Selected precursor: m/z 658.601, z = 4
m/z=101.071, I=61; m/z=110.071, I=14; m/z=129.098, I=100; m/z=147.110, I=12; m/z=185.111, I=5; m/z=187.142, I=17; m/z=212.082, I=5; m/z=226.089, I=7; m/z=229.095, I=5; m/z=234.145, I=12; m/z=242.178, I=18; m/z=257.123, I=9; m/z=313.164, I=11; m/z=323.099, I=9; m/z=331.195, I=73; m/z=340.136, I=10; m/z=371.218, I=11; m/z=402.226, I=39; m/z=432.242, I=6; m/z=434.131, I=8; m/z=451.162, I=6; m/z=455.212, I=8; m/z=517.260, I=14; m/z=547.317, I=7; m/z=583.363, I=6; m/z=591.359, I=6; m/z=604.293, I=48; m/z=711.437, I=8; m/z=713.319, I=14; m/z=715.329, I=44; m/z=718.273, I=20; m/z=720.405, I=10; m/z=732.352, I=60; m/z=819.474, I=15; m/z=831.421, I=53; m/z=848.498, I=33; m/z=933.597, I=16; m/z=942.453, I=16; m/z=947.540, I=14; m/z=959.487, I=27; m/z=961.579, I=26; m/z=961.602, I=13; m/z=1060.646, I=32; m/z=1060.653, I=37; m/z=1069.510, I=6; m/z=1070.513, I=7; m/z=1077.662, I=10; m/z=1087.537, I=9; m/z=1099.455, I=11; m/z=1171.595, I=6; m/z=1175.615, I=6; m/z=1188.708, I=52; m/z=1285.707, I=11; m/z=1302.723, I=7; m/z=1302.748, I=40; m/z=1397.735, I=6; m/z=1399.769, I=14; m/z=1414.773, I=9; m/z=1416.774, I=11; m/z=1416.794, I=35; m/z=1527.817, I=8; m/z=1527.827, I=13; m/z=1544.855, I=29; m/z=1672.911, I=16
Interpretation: IKEVLQHLVQNNQQQVQSDAPSK (very strong, 98%)
Modifications: none
Formula: C112H187N35O38
Monoisotopic mass: 2630.3776 Da
Intensity explained: 60%
Neutral mass: 2630.375 Da
Peaks accounted for: Q immonium (101.071) | H immonium (110.071) | y1 (147.110) | int. NN (229.095) | y2 (234.145) | int. QQ (257.123) | y3 (331.195) | y5 (517.260) | y6 (604.293) | b6 (711.437) | y7-NH3 (715.329) | y7 (732.352) | y8 (831.421) | b7 (848.498) | y9-NH3 (942.453) | y9 (959.487) | b8 (961.579) | b9 (1060.653) | y10-NH3 (1070.513) | y10 (1087.537) | b10 (1188.708) | b11 (1302.748) | b12-NH3 (1399.769) | b12 (1416.794) | b13-NH3 (1527.827) | b13 (1544.855) | b14 (1672.911)

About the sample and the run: The sample comes from Acipenser baerii. Comparative proteomic study of eggs and ovarian fluid collected from the same five hormonally stimulated Siberian sturgeon females in the spawning season. The aim was to characterise the protein composition of both materials and identify differentially abundant proteins and their functions. Proteins were digested with trypsin. The peptides were measured on Orbitrap Exploris 480.